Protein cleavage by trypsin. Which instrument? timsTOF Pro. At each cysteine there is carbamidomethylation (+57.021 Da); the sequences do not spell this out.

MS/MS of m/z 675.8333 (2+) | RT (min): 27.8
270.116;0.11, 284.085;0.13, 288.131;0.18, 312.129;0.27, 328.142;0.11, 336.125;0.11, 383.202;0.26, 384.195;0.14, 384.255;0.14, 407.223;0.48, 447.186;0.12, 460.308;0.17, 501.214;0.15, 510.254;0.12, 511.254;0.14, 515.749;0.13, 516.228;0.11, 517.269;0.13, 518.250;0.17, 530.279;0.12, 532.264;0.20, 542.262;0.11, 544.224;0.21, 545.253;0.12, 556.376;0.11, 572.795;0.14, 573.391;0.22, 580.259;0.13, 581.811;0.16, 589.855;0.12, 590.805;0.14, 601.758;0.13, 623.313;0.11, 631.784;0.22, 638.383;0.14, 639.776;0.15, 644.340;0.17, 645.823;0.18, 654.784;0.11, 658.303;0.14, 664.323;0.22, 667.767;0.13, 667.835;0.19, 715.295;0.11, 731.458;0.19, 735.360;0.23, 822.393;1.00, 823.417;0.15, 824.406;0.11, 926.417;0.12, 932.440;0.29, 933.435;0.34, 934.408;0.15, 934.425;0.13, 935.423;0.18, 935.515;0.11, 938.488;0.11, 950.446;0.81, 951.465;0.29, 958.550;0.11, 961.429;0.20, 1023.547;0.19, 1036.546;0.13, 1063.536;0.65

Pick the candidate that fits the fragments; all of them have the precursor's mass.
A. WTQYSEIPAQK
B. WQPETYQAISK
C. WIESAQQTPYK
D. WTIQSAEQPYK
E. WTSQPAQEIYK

Which one? D, WTIQSAEQPYK. Number of matched b and y ions: 2 for A, 1 for B, 1 for C, 7 for D and 2 for E.

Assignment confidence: almost certain
Identified fragments:
ion	m/z
y(3)	407.223
y(5)	664.323
y(6)	735.360
y(7)	822.393
y(8)	950.446
y(9)	1063.536
y(9)^2	532.264
b(2)	288.131
y(4)-H2O	517.269
y(4)-NH3	518.250
y(8)-H2O	932.440
b(3)-H2O	383.202